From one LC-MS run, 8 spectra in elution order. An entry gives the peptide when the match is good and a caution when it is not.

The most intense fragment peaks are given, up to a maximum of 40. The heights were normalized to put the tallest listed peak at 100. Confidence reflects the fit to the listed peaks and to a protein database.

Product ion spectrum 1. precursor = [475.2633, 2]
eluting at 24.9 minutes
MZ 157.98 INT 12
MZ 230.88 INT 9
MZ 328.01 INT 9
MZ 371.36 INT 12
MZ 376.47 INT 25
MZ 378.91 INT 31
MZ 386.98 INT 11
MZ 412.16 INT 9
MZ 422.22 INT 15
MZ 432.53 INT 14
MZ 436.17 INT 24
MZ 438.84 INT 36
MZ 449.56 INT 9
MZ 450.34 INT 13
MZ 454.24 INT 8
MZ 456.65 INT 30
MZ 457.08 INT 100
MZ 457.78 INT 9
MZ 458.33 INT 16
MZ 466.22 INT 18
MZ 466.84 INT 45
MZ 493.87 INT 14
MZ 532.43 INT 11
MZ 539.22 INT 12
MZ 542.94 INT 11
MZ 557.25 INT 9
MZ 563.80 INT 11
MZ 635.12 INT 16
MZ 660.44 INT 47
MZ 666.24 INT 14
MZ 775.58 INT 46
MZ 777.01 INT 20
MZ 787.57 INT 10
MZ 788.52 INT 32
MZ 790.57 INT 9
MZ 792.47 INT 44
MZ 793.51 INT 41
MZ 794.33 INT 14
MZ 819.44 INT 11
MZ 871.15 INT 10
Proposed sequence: no confident match
Measured neutral mass: 948.512 Da

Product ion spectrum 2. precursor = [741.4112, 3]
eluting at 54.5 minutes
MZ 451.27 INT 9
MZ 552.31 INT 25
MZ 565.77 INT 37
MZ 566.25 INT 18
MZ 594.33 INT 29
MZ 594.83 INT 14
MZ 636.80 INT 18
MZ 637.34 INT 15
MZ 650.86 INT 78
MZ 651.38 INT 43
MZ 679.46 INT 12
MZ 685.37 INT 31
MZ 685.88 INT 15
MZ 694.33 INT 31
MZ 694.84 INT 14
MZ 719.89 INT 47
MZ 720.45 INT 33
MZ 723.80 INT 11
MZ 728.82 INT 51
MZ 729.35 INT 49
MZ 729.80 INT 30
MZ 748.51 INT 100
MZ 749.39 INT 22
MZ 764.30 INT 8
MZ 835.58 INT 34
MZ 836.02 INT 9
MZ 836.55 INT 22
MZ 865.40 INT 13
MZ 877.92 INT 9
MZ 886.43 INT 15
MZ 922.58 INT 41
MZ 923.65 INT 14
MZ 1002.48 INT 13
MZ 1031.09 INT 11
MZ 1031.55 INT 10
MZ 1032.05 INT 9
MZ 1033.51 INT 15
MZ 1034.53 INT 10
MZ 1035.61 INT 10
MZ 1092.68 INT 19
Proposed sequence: no reliable match
Measured neutral mass: 2221.212 Da

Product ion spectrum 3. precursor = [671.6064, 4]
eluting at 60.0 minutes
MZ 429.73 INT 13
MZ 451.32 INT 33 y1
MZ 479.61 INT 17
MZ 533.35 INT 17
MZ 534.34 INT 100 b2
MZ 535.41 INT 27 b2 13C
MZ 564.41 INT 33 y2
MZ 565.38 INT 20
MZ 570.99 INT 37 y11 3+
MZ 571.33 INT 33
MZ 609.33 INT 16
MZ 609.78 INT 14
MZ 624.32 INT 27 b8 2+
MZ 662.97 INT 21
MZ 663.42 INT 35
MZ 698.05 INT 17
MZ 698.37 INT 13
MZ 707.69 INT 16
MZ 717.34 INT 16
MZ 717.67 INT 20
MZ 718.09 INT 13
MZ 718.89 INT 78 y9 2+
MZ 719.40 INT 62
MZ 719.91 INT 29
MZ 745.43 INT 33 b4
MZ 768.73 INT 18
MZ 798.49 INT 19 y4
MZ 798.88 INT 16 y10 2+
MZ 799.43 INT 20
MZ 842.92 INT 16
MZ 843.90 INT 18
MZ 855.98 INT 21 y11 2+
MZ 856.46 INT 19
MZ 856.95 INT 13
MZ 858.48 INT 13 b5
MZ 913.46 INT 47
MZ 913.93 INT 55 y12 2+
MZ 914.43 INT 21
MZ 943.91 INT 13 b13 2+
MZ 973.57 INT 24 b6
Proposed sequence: [TMTpro]-TQPNLDNC[Carbamidomethyl]PFHEQPHLK[TMTpro]
Assignment confidence: 99%
Measured neutral mass: 2682.396 Da

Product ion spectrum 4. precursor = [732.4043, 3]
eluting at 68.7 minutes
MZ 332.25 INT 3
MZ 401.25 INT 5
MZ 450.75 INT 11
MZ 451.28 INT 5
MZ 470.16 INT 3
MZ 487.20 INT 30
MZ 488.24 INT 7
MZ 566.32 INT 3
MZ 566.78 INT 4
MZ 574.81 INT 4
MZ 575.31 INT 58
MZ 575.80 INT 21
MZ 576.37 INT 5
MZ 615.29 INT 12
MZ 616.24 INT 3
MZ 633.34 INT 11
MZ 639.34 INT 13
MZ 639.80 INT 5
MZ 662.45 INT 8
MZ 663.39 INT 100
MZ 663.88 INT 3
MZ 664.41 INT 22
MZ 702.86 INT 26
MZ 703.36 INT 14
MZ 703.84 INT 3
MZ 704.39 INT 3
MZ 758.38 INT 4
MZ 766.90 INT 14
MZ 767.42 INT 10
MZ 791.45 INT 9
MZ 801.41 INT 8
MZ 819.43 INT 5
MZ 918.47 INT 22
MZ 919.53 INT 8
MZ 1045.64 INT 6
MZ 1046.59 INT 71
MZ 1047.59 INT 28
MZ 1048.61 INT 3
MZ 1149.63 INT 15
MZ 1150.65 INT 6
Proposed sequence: unknown
Measured neutral mass: 2194.191 Da

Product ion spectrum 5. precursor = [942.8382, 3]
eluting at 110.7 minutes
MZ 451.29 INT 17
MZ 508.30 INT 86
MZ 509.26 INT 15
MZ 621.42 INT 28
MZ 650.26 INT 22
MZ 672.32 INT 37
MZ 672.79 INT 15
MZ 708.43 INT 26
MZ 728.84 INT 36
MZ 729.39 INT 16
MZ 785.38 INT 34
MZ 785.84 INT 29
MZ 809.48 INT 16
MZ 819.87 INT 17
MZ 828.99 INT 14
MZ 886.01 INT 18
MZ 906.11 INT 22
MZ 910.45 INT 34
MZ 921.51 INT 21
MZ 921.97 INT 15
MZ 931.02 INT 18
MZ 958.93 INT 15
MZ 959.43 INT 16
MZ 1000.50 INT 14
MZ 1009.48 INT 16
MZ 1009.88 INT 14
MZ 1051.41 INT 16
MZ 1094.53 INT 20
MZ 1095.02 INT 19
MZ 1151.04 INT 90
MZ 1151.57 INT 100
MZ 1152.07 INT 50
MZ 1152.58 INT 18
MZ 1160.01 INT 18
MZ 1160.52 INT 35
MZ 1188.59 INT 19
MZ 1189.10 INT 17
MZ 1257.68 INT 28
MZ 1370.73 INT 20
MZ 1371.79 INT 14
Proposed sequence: unidentified
Measured neutral mass: 2825.493 Da

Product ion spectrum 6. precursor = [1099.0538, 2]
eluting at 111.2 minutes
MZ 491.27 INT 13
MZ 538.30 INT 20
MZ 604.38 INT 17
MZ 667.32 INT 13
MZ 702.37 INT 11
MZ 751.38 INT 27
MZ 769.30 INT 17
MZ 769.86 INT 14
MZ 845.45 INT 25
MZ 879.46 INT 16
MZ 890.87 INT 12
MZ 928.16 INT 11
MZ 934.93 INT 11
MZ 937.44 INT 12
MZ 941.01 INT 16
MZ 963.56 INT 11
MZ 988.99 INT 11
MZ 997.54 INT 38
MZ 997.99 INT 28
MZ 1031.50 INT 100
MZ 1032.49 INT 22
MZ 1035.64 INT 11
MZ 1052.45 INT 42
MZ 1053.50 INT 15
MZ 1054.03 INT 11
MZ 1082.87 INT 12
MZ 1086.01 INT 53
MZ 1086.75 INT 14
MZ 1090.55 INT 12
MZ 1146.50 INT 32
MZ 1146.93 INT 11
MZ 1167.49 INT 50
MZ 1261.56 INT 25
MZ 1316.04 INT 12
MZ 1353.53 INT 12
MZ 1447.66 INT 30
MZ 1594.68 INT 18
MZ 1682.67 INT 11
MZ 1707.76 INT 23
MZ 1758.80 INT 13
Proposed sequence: unidentified
Measured neutral mass: 2196.093 Da

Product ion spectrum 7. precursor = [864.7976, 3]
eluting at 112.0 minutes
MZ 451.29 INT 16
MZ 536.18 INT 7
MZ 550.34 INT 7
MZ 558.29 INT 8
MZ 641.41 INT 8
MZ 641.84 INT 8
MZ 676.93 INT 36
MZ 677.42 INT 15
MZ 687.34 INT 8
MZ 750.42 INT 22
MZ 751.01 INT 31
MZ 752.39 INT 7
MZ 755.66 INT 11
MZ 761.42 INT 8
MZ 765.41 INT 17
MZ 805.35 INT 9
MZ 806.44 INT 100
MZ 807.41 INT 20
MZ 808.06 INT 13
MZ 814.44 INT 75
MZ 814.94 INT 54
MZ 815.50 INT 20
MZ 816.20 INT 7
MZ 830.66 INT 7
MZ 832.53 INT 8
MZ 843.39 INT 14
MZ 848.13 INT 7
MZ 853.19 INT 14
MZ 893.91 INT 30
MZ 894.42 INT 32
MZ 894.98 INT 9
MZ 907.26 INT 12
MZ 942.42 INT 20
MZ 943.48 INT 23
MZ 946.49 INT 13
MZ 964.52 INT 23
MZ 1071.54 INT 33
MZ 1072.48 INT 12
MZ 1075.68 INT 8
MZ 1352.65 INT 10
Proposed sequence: none found
Measured neutral mass: 2591.371 Da

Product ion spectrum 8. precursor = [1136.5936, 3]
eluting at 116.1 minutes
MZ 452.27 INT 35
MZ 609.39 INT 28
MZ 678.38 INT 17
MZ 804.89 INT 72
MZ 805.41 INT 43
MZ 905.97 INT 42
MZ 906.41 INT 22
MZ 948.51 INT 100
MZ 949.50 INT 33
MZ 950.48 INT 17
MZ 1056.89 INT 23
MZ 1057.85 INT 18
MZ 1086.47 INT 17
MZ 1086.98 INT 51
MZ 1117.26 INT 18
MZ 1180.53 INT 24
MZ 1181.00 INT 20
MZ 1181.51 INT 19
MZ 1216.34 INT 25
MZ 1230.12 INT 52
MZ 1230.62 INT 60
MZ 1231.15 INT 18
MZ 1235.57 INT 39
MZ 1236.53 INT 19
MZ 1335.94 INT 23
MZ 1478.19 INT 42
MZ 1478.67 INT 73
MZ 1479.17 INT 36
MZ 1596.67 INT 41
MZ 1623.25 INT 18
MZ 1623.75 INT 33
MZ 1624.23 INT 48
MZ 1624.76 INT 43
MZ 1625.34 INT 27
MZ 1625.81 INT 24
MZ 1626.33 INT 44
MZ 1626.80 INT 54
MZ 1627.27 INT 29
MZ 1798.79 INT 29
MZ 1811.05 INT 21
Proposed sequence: no confident match
Measured neutral mass: 3406.759 Da

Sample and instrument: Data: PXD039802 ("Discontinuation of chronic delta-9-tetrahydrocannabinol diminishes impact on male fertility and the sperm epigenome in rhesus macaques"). Sampled organism(s): Macaca mulatta. Proteolysis: trypsin. Recorded on Orbitrap Fusion. Fragment m/z values are accurate only to about 0.5.